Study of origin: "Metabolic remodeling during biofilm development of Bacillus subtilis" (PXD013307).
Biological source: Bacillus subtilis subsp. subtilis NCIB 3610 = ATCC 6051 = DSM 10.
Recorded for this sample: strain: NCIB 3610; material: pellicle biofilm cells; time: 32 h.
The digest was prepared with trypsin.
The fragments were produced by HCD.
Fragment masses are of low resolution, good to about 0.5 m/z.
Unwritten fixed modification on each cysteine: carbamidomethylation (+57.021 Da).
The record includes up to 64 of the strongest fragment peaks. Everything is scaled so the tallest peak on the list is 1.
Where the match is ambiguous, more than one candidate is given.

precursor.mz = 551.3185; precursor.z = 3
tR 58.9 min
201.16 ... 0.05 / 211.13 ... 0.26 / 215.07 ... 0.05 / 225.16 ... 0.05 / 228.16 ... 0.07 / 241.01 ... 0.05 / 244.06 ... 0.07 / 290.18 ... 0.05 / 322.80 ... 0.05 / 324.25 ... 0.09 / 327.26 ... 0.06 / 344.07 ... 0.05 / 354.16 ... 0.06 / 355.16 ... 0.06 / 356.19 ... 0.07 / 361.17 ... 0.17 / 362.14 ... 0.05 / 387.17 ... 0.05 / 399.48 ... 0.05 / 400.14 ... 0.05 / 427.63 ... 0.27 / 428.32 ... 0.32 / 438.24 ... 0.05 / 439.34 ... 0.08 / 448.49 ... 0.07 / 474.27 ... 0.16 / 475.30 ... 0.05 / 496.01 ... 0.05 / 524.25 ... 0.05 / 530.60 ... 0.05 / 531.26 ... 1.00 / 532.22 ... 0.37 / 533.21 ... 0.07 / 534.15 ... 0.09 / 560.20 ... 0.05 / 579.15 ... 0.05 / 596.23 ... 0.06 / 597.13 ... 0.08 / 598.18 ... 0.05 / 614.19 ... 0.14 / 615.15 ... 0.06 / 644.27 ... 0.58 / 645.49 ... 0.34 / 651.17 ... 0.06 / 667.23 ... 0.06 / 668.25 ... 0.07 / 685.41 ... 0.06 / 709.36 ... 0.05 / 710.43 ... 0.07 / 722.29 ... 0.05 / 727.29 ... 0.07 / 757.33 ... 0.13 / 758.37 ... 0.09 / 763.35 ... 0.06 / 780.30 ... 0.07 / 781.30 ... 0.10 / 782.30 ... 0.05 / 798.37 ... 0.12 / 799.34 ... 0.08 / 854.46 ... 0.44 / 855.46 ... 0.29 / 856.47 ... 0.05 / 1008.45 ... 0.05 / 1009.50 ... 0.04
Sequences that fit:
#1 LNGSIELAPLIGLADR 0.99
Modified residues: none
Precursor mass error: +1.9 ppm
Matched intensity: 63%
Organism: Bacillus subtilis
Measured neutral mass: 1650.934 Da
Stretches of unproven order: L1-N2, G3-E6, D15-R16
Assigned peaks: 290.18 [y2 +DR]; 361.17 [y3 +A]; 474.27 [y4 +L]; 531.26 [y5 +G]; 644.27 [y6 +I]; 757.33 [y7 +L]; 854.46 [y8 +P]; 427.63 [y8^2]; 228.16 [b2 +LN]; 614.19 [b6]; 727.29 [b7 +L]; 798.37 [b8 +A]; 1008.45 [b10 +PL]; 211.13 [b2-17]; 354.16 [b4-18]; 596.23 [b6-18]; 597.13 [b6-17]; 709.36 [b7-18]; 781.30 [b8-17]; 362.14 [y3 M+1]; 475.30 [y4 M+1]; 532.22 [y5 M+1]; 615.15 [b6 M+1]; 782.30 [b8-17 M+1]; 799.34 [b8 M+1]; 855.46 [y8 M+1]